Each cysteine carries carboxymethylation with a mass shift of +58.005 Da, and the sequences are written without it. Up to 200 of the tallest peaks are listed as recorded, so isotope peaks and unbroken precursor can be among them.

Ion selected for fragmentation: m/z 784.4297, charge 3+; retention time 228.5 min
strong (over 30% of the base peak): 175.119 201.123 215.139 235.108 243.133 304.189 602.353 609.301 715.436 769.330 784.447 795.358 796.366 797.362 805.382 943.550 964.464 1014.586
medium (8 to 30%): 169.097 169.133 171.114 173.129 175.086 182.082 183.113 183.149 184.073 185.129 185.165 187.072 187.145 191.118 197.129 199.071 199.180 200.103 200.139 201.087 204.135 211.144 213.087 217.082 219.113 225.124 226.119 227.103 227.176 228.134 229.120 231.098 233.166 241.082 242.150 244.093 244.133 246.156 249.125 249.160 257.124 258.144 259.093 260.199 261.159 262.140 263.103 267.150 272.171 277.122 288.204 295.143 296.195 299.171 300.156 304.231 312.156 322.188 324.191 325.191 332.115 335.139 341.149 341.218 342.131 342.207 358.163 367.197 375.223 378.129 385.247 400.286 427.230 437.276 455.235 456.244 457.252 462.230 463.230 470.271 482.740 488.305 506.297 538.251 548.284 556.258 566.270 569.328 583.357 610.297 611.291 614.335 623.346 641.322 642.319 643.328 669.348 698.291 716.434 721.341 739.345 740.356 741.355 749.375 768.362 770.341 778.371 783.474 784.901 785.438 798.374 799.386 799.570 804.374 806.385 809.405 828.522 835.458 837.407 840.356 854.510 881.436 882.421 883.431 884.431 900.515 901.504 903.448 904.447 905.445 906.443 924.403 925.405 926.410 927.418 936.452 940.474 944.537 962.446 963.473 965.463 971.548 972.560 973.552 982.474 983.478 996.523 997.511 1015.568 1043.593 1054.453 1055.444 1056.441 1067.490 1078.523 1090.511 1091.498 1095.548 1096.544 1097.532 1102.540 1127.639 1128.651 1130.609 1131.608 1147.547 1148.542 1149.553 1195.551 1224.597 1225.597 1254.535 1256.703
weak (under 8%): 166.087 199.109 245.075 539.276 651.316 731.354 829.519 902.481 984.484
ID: VAQQPDELTLELADILNILDK
Reliability: 0.99
Mods: none; Molecular formula: C104H175N25O36; Precursor mass error: +1.7 ppm; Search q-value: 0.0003; Protein: Ephexin-1 (NGEF, F6WDT5); Species: Callithrix jacchus; Neutral mass: 2350.267 Da; Specificity: one end was not made by the enzyme; Residues whose order the peaks leave open: V1-A2, P5-E7, D20-K21
Ion assignments: 171.11 [b2]; 244.13 [y2-H2O]; 262.14 [y2]; 299.17 [b3]; 375.22 [y3]; 427.23 [b4]; 488.31 [y4]; 602.35 [y5]; 715.44 [y6]; 716.43 [y6 M+1]; 740.36 [a7]; 741.36 [a7 M+1]; 768.36 [b7]; 828.52 [y7]; 829.52 [y7 M+1]; 881.44 [b8]; 943.55 [y8]; 964.46 [b9-H2O]; 965.46 [b9-H2O M+1]; 982.47 [b9]; 983.48 [b9 M+1]; 984.48 [b9 M+2]; 1014.59 [y9]; 1078.52 [b10-NH3]; 1095.55 [b10]; 1096.54 [b10 M+1]; 1224.60 [b11]; 1225.60 [b11 M+1]; 1256.70 [y11]

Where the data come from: The study's record names Callithrix jacchus and Mus musculus. Sample details: health: normal; time: adult; extract: postsynaptic density fraction. Protein digestion was performed with trypsin. Which instrument and fragmentation? Q Exactive HF-X and HCD.